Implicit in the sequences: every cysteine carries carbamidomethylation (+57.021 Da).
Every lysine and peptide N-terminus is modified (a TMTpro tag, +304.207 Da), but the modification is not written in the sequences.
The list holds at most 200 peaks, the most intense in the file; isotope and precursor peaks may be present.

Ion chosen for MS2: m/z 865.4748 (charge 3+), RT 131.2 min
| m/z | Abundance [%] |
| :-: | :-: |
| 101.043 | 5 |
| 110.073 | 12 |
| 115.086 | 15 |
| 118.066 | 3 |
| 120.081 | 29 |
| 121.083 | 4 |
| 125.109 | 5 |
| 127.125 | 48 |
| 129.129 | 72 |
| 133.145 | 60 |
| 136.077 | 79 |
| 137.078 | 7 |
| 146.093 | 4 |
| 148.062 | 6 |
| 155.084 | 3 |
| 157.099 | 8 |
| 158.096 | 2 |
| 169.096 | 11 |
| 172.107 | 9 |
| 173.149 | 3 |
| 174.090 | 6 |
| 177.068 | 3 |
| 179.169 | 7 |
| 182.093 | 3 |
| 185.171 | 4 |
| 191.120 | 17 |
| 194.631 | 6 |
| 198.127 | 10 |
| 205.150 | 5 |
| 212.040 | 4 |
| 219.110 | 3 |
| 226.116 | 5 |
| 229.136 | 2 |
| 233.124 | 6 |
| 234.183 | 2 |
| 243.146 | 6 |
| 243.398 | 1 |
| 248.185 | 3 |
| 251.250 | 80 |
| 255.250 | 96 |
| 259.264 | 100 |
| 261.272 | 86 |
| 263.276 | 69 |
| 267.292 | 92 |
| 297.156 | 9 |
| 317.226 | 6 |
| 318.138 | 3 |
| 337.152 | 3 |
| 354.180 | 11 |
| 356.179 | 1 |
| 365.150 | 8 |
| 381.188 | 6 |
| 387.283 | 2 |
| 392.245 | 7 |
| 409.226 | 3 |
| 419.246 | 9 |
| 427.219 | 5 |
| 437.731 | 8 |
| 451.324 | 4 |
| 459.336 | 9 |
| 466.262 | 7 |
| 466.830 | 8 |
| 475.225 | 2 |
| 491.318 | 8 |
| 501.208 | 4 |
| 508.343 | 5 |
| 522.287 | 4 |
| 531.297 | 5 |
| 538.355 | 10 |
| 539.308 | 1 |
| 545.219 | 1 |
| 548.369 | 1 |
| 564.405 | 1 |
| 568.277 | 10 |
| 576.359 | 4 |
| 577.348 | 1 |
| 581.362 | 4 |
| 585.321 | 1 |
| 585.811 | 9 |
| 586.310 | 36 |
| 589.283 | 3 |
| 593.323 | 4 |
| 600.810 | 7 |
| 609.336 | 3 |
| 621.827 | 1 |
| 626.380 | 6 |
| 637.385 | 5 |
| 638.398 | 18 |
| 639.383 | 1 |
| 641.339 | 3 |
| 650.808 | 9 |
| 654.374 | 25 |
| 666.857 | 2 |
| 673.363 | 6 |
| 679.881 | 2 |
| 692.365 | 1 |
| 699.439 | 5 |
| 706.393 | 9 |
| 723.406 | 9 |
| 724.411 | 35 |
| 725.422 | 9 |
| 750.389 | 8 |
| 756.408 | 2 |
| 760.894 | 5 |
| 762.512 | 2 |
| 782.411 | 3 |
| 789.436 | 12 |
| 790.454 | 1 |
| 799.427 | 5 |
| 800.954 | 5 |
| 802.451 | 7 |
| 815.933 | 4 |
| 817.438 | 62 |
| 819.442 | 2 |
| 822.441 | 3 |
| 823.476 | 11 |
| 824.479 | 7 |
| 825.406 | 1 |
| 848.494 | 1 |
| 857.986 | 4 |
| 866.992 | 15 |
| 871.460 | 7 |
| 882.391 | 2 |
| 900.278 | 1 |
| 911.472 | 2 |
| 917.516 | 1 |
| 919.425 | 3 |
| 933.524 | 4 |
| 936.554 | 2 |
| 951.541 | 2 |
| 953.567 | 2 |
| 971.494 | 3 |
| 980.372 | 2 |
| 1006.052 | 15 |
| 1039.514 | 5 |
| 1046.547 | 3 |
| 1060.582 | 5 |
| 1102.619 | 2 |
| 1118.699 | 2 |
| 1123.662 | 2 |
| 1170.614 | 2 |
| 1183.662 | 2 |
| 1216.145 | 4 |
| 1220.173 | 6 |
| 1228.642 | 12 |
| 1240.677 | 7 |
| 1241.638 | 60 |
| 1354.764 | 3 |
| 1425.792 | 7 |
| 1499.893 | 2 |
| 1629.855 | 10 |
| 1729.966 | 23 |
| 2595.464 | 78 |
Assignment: SVYYPQQAIAFAQVSGEK, 99%
Modified residues: only the fixed ones; Calculated monoisotopic mass: 2593.4037 Da; Share of listed intensity explained: 31%; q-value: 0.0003; Organism: Cricetulus griseus
Marked peaks:
451.32 → y1
637.39 → y3
724.41 → y4
823.48 → y5
951.54 → y6
585.32 → y8++
1240.68 → y9
392.25 → b1
491.32 → b2
654.37 → b3
817.44 → b4
1170.61 → b7
1241.64 → b8
1425.79 → b10
706.39 → y4-H2O
933.52 → y6-H2O
799.43 → b4-H2O
626.38 → a3
609.34 → internal-PQQAIA
120.08 → imm. F
136.08 → imm. Y
127.13 → tag reporter
129.13 → tag reporter
133.15 → tag reporter
121.08 → imm. F isotope
824.48 → y5 isotope

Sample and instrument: The sample comes from Cricetulus griseus. The sample: run type: fraction series; strain: CHO-K1 GS; material: cells; extract: tryptic peptides, high pH reversed-phase fraction; fraction: fraction 3. Protein digestion was performed with trypsin. Note that the instrument was timsTOF Pro.